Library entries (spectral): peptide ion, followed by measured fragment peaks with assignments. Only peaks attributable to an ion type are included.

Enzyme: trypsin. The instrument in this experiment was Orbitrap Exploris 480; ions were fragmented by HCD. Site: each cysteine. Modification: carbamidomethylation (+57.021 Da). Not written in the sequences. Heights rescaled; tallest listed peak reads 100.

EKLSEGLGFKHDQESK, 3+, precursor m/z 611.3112
102.055 12 a1+
110.071 5 Imm-H
120.081 5 Imm-F
129.102 96 y1-H2O+
130.087 4 y1-NH3+
143.118 8 int GL-CO
147.112 10 y1+
171.112 5 int GL
201.123 5 int LS
216.134 4 y2-H2O+
234.144 24 y2+
240.134 54 b2-H2O+
258.144 6 b2+
353.217 13 b3-H2O+
371.228 12 b3+
372.169 10 y6++
491.246 6 y4+
538.263 7 y9++
568.295 12 y15+++
605.307 100 precursor-H2O+++
623.313 24 y11++
687.833 14 y12++
722.343 6 y13-H2O++
731.351 67 y13++
743.329 17 y6+
778.893 7 y14-H2O++
779.389 9 y14-H2O++ isotope
787.893 85 y14++
790.887 7 b14-H2O++
843.400 5 b15++
871.423 5 y7+
1075.514 8 y9+
Match confidence: almost certain, 99%

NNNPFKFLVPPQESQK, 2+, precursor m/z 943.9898
129.102 7 y1-H2O+
147.112 3 y1+
229.092 10 b2+
343.135 5 b3+
362.203 4 y3+
373.224 6 int PFK
452.214 3 int PPQE
491.244 3 y4+
570.229 3 b5-NH3+
587.255 2 b5+
667.302 3 int PPQESQ
698.329 2 b6-NH3+
716.355 6 y6+
732.444 14 int PFKFLV
772.926 4 y13++
795.398 5 y7-H2O+
796.386 4 y7-NH3+
813.408 100 y7+
829.944 2 y14++
830.451 3 y14++ isotope
844.411 2 b7-H2O+
862.418 5 b7+
912.477 10 y8+
934.982 3 precursor-H2O++
935.476 10 precursor-NH3++
975.505 8 b8+
1025.562 6 y9+
1046.572 3 a9+
1057.545 5 b9-NH3+
1074.572 37 b9+
1172.629 11 y10+
1300.726 3 y11+
1544.842 5 y13+
Match confidence: almost certain, 99%

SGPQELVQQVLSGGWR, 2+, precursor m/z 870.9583
101.070 21 Imm-Q
175.118 28 y1+
226.118 54 int PQ
475.240 22 y4+
499.211 25 b5+
562.273 44 y5+
612.295 26 b6+
675.356 49 y6+
711.365 31 b7+
774.422 35 y7+
798.923 28 y14++
799.427 43 y14++ isotope
902.480 45 y8+
1030.538 100 y9+
1129.609 75 y10+
1242.695 55 y11+
1371.735 33 y12+
Match confidence: almost certain, 99%

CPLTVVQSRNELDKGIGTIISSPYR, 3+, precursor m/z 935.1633
133.043 14 a1+
175.118 13 y1+
258.089 15 b2+
371.173 59 b3+
454.209 13 b4-H2O+
472.220 22 b4+
553.277 16 b5-H2O+
571.288 11 b5+
609.296 18 y5+
646.370 22 y12++
722.381 28 y6+
756.875 13 b13++
820.920 18 b14++
821.422 21 b14++ isotope
835.465 17 y7+
849.440 28 b15++
881.815 11 y24+++
882.151 27 y24+++ isotope
905.978 25 b16++
906.476 38 b16++ isotope
929.159 30 precursor-H2O+++
929.491 100 precursor-NH3+++
993.533 64 y9+
1003.535 11 y18++
1041.543 14 b9+
1067.569 17 y19++
1106.619 14 y10+
1117.107 33 y20++
1163.639 42 y11+
1166.628 34 y21++
1217.153 37 y22++
1217.655 68 y22++ isotope
1273.696 16 y23++
1291.731 16 y12+
1512.747 12 b13+
Match confidence: almost certain, 99%